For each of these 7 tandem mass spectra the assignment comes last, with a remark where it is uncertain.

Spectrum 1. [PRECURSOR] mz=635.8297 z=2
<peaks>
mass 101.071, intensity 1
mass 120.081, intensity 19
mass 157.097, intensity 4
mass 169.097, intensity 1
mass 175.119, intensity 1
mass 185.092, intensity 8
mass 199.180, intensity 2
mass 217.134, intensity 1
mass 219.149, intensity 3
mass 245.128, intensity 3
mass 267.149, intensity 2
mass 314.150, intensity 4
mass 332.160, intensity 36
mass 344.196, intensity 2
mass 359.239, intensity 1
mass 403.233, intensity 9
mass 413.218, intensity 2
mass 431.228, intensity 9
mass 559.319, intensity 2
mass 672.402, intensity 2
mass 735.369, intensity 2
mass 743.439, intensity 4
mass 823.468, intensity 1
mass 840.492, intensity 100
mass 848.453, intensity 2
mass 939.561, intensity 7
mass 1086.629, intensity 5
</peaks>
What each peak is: 735.369 = y6, 848.453 = y7 +L, 267.149 = a2, 101.071 = immonium Q, 120.081 = immonium F
Peptide: FFQLLDSC(cam)LK
Certainty: low
Observed mass: 1269.645 Da

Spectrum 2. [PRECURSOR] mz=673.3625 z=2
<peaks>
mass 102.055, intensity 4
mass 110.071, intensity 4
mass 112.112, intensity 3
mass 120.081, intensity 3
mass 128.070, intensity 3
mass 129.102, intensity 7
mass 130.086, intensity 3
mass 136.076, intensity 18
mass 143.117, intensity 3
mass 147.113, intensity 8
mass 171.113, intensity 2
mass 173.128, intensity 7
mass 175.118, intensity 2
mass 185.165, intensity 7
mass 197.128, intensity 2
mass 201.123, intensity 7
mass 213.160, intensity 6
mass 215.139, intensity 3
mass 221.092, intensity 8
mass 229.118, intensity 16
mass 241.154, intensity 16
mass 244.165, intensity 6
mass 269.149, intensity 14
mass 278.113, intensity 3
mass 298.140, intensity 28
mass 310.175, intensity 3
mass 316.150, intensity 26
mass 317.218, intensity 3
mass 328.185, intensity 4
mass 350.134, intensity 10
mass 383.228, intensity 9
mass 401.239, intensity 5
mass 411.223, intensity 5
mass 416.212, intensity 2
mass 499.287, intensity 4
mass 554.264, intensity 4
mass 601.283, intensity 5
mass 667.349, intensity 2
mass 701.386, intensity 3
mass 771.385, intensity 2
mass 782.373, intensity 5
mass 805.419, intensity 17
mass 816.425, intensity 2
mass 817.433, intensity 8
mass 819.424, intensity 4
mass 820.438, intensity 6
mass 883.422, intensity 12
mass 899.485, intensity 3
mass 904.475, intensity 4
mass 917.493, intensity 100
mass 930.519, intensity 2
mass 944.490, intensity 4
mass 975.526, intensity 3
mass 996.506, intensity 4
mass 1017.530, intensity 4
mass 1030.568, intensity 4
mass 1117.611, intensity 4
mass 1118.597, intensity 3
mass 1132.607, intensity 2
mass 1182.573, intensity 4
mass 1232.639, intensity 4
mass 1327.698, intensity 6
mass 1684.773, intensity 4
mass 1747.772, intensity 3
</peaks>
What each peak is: 147.113 = y1 +K, 317.218 = y3 +GI, 820.438 = y8, 917.493 = y9 +P, 1030.568 = y10 +I, 1117.611 = y11 +S, 1232.639 = y12 +D, 229.118 = b2 +ID, 316.150 = b3 +S, 129.102 = y1-H2O, 130.086 = y1-NH3, 899.485 = y9-H2O, 298.140 = b3-H2O, 411.223 = b4-H2O, 201.123 = a2, 143.117 = internal-GI-CO, 171.113 = internal-GI, 601.283 = internal-PSTSLD
Peptide: IDSIPSTSLDGIK
Certainty: very high
Mass error: -2.4 ppm | Share of listed intensity explained: 48% | Observed mass: 1344.710 Da

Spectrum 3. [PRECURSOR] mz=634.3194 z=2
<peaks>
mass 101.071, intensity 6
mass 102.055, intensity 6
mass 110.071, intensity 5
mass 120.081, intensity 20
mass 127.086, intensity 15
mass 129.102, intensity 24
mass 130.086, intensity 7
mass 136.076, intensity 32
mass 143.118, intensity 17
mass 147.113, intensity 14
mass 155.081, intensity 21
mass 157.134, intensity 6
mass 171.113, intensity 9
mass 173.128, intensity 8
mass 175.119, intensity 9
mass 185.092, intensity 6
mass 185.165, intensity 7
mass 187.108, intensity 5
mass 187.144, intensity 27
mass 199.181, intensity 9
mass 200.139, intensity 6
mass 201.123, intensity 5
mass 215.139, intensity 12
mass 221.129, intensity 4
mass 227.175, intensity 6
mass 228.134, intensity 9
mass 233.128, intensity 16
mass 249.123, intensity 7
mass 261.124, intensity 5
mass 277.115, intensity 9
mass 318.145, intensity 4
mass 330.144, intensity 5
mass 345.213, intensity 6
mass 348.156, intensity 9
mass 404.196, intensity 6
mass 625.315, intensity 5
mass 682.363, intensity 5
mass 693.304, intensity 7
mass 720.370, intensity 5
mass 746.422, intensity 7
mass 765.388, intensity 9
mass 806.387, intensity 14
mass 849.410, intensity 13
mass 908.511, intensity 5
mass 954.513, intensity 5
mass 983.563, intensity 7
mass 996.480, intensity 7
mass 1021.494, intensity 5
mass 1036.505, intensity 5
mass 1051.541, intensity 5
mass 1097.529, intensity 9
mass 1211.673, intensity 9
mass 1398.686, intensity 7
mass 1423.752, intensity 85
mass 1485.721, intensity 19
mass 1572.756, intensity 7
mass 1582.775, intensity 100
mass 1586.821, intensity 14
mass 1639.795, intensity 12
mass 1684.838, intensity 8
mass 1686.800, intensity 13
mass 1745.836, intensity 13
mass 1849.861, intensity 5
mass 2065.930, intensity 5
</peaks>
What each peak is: 147.113 = y1 +K, 720.370 = y7, 849.410 = y8 +E, 996.480 = y9 +F, 1097.529 = y10 +T, 171.113 = b2 +GI, 129.102 = y1-H2O, 130.086 = y1-NH3, 143.118 = a2, 625.315 = parent-H2O^2+, 102.055 = immonium E, 120.081 = immonium F
Peptide: GITFENFAGPSK
Certainty: high
Mass error: -0.2 ppm | Share of listed intensity explained: 18% | Observed mass: 1266.624 Da

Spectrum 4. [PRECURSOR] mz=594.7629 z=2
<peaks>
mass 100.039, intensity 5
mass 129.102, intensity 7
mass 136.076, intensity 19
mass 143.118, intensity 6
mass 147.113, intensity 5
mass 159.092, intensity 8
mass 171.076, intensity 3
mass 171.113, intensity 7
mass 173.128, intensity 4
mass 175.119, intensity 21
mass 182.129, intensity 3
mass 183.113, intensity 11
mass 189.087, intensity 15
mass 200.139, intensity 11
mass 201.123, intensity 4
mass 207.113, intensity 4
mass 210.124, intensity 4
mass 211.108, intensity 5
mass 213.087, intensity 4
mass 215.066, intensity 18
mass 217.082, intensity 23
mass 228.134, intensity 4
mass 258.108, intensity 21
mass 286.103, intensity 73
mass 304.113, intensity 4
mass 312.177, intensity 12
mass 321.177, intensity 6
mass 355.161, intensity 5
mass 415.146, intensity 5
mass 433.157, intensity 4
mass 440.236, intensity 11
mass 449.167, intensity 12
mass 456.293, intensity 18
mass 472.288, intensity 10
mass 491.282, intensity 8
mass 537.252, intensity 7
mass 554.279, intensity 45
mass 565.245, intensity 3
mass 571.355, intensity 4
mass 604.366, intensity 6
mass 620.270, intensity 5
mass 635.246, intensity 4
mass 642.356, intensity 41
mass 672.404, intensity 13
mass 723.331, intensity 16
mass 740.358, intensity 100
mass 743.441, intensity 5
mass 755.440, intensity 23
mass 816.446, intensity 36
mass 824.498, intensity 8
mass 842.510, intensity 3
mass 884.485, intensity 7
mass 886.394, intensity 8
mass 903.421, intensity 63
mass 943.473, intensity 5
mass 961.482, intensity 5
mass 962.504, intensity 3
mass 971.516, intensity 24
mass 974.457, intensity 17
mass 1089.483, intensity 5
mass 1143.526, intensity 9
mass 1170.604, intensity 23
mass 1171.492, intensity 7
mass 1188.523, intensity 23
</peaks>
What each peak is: 175.119 = y1 +R, 312.177 = y2 +H, 440.236 = y3 +Q, 554.279 = y4 +N, 740.358 = y5 +W, 903.421 = y6 +Y, 974.457 = y7 +A, 1089.483 = y8 +D, 100.039 = b1 +(ac)-G, 215.066 = b2 +D, 286.103 = b3 +A, 449.167 = b4 +Y, 635.246 = b5 +W, 537.252 = y4-NH3, 723.331 = y5-NH3, 886.394 = y6-NH3, 258.108 = a3, 1188.523 = parent, 136.076 = immonium Y, 159.092 = immonium W
Peptide: (ac)-GDAYWNQHR
Certainty: very high
Mass error: +0.4 ppm | Share of listed intensity explained: 54% | Observed mass: 1187.511 Da

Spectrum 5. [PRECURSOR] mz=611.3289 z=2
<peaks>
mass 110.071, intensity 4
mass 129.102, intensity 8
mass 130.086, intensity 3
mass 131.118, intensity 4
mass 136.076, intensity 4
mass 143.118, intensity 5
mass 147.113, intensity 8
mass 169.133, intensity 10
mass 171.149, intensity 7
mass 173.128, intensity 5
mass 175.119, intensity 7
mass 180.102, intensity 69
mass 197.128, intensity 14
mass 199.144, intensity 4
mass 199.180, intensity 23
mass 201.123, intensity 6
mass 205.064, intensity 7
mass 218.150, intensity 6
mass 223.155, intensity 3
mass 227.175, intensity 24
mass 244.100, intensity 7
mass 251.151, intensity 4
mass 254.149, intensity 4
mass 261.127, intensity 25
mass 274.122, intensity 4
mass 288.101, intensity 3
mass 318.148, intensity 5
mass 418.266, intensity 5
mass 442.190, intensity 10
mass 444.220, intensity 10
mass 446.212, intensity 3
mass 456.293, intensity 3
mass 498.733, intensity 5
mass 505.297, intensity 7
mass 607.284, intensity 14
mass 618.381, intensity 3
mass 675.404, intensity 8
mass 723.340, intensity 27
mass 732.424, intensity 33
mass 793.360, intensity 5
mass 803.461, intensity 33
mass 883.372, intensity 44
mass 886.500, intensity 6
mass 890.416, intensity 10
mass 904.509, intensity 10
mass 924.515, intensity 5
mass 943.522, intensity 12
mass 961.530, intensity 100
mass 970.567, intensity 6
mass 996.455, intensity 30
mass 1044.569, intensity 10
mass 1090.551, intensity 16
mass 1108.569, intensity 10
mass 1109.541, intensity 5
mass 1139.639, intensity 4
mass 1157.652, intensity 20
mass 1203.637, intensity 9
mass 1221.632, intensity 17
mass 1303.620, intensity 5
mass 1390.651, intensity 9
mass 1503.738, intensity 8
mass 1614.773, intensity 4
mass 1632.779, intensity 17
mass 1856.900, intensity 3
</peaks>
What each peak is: 147.113 = y1 +K, 218.150 = y2 +A, 418.266 = y4 +SL, 505.297 = y5 +S, 618.381 = y6 +L, 675.404 = y7 +G, 732.424 = y8 +G, 803.461 = y9 +A, 904.509 = y10 +T, 961.530 = y11 +G, 1108.569 = y12 +M(ox), 261.127 = b2 +LM(ox), 318.148 = b3 +G, 129.102 = y1-H2O, 130.086 = y1-NH3, 201.123 = y2-NH3, 886.500 = y10-H2O, 943.522 = y11-H2O, 1044.569 = y12-CH4SO, 1090.551 = y12-H2O, 197.128 = b2-CH4SO, 254.149 = b3-CH4SO
Peptide: LM(ox)GTAGGLSSLAK
Certainty: very high
Mass error: -0.2 ppm | Share of listed intensity explained: 41% | Observed mass: 1220.643 Da

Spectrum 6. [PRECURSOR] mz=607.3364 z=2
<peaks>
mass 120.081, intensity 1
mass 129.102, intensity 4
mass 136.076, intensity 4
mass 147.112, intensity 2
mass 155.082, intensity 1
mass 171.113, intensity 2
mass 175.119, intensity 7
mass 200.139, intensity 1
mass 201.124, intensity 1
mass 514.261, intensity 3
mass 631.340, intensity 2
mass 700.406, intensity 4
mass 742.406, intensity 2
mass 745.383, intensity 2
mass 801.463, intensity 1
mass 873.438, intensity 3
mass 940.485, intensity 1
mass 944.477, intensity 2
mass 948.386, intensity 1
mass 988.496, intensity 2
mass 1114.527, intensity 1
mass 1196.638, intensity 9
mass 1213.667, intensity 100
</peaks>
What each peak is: 175.119 = y1 +R, 700.406 = y7, 944.477 = y9 +ED, 514.261 = b4, 940.485 = b9, 1213.667 = parent
Peptide: RIEDAVNAAVR
Certainty: high
Mass error: +0.6 ppm | Share of listed intensity explained: 75% | Observed mass: 1212.658 Da

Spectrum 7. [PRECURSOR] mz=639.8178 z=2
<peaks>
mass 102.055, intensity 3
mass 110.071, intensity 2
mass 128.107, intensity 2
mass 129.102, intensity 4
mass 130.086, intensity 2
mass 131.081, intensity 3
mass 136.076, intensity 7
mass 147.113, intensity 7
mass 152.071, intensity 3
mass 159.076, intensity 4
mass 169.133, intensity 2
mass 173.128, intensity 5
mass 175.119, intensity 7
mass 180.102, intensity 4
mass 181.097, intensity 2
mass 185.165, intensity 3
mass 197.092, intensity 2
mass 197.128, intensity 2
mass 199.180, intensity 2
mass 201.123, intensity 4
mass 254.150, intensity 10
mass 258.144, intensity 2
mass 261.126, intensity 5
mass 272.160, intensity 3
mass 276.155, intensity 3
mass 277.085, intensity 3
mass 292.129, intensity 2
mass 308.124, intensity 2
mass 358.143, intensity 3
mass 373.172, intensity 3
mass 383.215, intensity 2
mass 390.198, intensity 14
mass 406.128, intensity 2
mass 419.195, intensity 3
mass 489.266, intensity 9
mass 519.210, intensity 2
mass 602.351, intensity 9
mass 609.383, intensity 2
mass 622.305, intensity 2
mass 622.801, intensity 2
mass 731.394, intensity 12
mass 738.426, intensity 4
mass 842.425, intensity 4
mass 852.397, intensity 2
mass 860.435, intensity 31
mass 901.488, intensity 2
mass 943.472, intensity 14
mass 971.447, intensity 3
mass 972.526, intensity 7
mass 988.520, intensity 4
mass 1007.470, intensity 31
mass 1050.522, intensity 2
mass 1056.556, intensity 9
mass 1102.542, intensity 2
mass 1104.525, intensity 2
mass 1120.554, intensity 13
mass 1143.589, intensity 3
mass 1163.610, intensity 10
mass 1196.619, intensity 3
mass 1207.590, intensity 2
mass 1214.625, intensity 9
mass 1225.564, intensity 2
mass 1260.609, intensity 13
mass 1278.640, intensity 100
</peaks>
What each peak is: 147.113 = y1 +K, 276.155 = y2 +E, 390.198 = y3 +N, 489.266 = y4 +V, 602.351 = y5 +L, 731.394 = y6 +E, 860.435 = y7 +E, 1007.470 = y8 +M(ox), 1120.554 = y9 +L, 1207.590 = y10 +S, 159.076 = b2 +AS, 272.160 = b3 +L, 419.195 = b4 +M(ox), 129.102 = y1-H2O, 130.086 = y1-NH3, 258.144 = y2-H2O, 373.172 = y3-NH3, 842.425 = y7-H2O, 943.472 = y8-CH4SO, 1056.556 = y9-CH4SO, 1102.542 = y9-H2O, 1143.589 = y10-CH4SO, 254.150 = b3-H2O, 131.081 = a2, 406.128 = internal-M(ox)EE, 519.210 = internal-LM(ox)EE, 102.055 = immonium E
Peptide: ASLM(ox)EELVNEK
Certainty: very high
Mass error: +2.9 ppm | Share of listed intensity explained: 47% | Observed mass: 1277.621 Da

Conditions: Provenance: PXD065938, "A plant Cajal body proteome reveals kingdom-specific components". In terms of species, the sample is from Nicotiana benthamiana. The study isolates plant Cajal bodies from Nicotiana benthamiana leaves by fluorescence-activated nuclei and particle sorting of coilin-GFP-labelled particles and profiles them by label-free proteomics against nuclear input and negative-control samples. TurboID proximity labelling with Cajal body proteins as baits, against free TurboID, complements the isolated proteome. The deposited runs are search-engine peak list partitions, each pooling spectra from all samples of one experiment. The protease used was trypsin. Processing: isotope clusters collapsed and converted to charge 1; other peaks left as measured.